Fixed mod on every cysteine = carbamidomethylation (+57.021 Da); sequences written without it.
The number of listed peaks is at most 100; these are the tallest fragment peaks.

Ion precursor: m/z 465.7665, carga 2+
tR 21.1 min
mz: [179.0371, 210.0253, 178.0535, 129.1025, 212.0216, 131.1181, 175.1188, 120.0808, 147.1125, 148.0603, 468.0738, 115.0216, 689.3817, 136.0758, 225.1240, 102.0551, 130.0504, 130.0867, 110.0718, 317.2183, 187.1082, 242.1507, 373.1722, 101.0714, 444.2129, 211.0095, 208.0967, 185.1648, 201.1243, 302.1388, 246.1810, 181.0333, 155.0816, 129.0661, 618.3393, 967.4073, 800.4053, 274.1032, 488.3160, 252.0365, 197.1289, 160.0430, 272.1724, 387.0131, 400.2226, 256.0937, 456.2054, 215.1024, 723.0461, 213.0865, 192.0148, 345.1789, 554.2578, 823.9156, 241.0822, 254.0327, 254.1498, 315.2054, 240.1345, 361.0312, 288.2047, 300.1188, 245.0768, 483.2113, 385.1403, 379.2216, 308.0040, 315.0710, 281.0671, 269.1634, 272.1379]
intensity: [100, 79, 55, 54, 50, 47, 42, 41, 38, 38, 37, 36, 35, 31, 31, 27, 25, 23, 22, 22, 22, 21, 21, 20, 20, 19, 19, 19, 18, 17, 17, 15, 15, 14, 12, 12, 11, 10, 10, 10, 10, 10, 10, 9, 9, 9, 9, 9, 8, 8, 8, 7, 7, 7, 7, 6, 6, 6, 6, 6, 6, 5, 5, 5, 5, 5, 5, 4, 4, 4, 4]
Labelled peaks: y1+ (147.1125), y2+ (246.1810), y3+ (317.2183), y6+ (618.3393), y7+ (689.3817), b2+ (242.1507), b4+ (400.2226), y1-H2O+ (129.1025), y1-NH3+ (130.0867), y8-NH3+ (800.4053), b2-NH3+ (225.1240), immonium Q (101.0714)
Assignment: LQASDVAVK
Conf.: 0.99
Modifications: none
Bonds covered: 6 of 8
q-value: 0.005
Neutral mass: 929.518 Da
Order not shown by the fragments: L1-Q2, D5-V6

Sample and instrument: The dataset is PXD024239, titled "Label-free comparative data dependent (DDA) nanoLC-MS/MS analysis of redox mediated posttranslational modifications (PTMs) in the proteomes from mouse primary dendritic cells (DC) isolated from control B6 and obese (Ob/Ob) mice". Sample: Mus musculus. Splenic dendritic cells (Flt3-L expanded) lysed; reduced (TCEP), alkylated (iodoacetamide), digested with Lys-C, trypsin and Glu-C; C18 desalted. Easy nLC 1000, 120 min gradient, Q Exactive HF positive DDA top15 HCD; technical duplicates. Proteolysis: trypsin. Instrument: Q Exactive HF.